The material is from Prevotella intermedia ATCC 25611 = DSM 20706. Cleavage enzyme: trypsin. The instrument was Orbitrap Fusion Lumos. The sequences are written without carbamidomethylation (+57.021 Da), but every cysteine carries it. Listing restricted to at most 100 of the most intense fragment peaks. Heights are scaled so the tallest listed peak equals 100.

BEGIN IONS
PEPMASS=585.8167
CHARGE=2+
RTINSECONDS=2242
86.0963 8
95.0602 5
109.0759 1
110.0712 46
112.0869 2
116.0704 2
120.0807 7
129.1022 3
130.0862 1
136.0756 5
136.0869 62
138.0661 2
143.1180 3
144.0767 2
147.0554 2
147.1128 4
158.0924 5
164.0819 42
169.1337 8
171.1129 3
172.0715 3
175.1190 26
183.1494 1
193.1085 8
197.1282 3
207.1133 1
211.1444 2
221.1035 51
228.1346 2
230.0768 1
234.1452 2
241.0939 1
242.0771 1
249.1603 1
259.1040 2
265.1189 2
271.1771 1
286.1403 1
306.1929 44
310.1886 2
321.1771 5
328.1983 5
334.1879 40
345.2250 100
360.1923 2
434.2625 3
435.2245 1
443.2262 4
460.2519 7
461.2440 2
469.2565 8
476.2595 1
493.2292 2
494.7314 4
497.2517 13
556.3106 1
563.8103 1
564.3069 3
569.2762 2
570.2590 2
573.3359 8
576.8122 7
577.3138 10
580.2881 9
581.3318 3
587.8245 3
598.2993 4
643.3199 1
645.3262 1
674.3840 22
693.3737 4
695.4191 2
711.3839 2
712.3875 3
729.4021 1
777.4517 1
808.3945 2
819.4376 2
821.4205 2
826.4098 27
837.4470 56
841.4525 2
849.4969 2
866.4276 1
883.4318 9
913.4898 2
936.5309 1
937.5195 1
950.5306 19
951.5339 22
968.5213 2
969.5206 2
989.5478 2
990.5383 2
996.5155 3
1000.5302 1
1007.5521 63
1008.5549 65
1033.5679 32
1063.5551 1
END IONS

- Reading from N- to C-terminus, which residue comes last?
  Arginine [R].

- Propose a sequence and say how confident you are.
  1. [+26.0157]-HGIYTLDGIR [0.85]
2. none of these [0.15]

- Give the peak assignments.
  L/I immonium (86.0963), H immonium (110.0712), R-NH3 immonium (112.0869), Y immonium (136.0756), a1 (136.0869), GI-CO internal (143.1180), y1-NH3 (158.0924), b1 (164.0819), GI internal (171.1129), y1 (175.1190), a2 (193.1085), b2 (221.1035), YT internal (265.1189), y2-NH3 (271.1771), LDG internal (286.1403), a3 (306.1929), y3-NH3 (328.1983), b3 (334.1879), y3 (345.2250), GIYT internal (435.2245), y4-NH3 (443.2262), y4 (460.2519), a4 (469.2565), YTLD internal (493.2292), b4 (497.2517), y5-NH3 (556.3106), y5 (573.3359), prec-H2O^2 (576.8122), prec-H2O^2 isotope (577.3138), b5-H2O (580.2881), b5 (598.2993), y6 (674.3840), b6-H2O (693.3737), b6 (711.3839), b7-H2O (808.3945), y7-H2O (819.4376), b7 (826.4098), y7 (837.4470), b8 (883.4318), y8 (950.5306), y8 isotope (951.5339), a9 (968.5213), a9 isotope (969.5206), y9-H2O (989.5478), b9 (996.5155), y9 (1007.5521), y9 isotope (1008.5549)